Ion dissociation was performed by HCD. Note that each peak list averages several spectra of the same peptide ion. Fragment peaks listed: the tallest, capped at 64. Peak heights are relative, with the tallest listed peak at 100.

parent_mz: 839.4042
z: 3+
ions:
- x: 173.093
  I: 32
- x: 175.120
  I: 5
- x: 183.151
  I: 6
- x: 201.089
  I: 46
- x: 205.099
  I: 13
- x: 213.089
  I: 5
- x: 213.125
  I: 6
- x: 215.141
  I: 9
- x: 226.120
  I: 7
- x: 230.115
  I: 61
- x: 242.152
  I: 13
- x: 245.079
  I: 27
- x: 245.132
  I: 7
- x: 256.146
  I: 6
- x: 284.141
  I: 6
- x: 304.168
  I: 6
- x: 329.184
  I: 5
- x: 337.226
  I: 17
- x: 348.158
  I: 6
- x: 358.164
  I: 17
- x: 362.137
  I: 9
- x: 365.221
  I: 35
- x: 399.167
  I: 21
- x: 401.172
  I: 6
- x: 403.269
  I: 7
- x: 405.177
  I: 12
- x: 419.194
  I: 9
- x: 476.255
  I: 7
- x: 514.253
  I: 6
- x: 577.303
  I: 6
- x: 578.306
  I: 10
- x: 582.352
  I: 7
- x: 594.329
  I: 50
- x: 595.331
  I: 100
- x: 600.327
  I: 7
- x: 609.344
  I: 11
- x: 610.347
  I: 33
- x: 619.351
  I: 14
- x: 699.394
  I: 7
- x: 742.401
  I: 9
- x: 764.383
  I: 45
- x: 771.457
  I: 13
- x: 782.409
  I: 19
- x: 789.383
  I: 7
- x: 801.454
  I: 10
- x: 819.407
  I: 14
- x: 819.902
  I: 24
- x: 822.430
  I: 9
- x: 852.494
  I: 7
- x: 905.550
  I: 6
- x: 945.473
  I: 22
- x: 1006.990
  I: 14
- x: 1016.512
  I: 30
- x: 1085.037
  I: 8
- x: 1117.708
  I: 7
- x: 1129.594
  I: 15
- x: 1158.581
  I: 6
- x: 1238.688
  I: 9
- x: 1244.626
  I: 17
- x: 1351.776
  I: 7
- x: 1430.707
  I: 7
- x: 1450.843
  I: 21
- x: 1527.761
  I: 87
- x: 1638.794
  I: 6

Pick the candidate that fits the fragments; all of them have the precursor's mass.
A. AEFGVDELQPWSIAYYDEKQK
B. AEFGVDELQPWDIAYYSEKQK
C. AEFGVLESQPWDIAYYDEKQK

B: AEFGVDELQPWDIAYYSEKQK. Looking at matched b and y ions, we get 11 for A, 16 for B and 8 for C.

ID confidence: 0.99
Annotated peaks:
- 403.269: y3
- 619.351: y5
- 782.409: y6
- 945.473: y7
- 1016.512: y8
- 1129.594: y9
- 1244.626: y10
- 1430.707: y11
- 1527.761: y12
- 764.383: y12^2
- 1006.990: y16^2
- 1085.037: y18^2
- 1158.581: y19^2
- 201.089: b2
- 348.158: b3
- 405.177: b4
- 1638.794: y13-NH3
- 819.407: y13-H2O^2
- 819.902: y13-NH3^2
- 173.093: a2
- 304.168: int FGV
- 358.164: int DEL
- 399.167: int PWD
- 401.172: int GVDE
- 419.194: int FGVD